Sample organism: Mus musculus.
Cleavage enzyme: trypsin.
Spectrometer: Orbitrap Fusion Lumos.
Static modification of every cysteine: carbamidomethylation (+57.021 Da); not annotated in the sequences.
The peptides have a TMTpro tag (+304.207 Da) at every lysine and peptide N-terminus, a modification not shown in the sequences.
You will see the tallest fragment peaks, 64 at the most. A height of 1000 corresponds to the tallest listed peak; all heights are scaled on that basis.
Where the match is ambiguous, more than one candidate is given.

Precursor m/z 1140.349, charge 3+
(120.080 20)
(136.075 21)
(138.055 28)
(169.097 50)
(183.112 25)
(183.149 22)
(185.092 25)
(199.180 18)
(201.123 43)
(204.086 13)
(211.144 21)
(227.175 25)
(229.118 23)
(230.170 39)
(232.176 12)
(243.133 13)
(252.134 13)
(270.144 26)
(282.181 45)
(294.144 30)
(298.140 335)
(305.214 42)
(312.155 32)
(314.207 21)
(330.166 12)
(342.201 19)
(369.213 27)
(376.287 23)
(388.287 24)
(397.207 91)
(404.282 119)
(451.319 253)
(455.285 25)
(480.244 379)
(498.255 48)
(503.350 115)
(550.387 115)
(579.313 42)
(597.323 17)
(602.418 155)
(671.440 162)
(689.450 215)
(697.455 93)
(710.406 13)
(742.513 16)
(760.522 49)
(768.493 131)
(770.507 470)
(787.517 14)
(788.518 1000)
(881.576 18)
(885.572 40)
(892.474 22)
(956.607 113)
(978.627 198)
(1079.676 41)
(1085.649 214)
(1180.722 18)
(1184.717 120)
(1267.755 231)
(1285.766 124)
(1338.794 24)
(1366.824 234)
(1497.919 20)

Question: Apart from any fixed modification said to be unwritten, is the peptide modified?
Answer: None.

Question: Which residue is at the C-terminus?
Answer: K (lysine).

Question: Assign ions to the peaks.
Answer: 120.080 = imm(F) | 169.097 = PA internal | 183.112 = VT-H2O internal | 183.149 = PI-CO internal | 199.180 = IL-CO internal | 201.123 = VT internal | 211.144 = PI internal | 227.175 = IL internal | 229.118 = EV internal | 243.133 = IE internal | 282.181 = PIA internal | 298.140 = PAE internal | 305.214 = whole tag | 312.155 = EVT-H2O internal | 314.207 = TVI internal | 330.166 = EVT internal | 342.201 = LLD internal | 376.287 = a(1) | 397.207 = VPAE internal | 404.282 = b(1) | 451.319 = y(1) | 455.285 = ILLD internal | 498.255 = PAEVT internal | 503.350 = b(2) | 550.387 = y(2) | 597.323 = PAEVTV internal | 602.418 = b(3) | 671.440 = b(4)-H2O | 689.450 = b(4) | 697.455 = y(3) | 760.522 = a(5) | 768.493 = y(4) | 770.507 = b(5)-H2O | 788.518 = b(5) | 881.576 = y(5) | 885.572 = b(6) | 956.607 = b(7) | 978.627 = y(6) | 1079.676 = y(7) | 1085.649 = b(8) | 1180.722 = y(8) | 1184.717 = b(9) | 1285.766 = b(10) | 1338.794 = y(10) | 1366.824 = b(11)-H2O | 1497.919 = b(12)

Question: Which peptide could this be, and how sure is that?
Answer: VVVSVPAEVTVILLDIEGTTTPIAFVK (confident, 99%)

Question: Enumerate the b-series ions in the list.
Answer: b1, b2, b3, b4, b5, b6, b7, b8, b9, b10 and b12.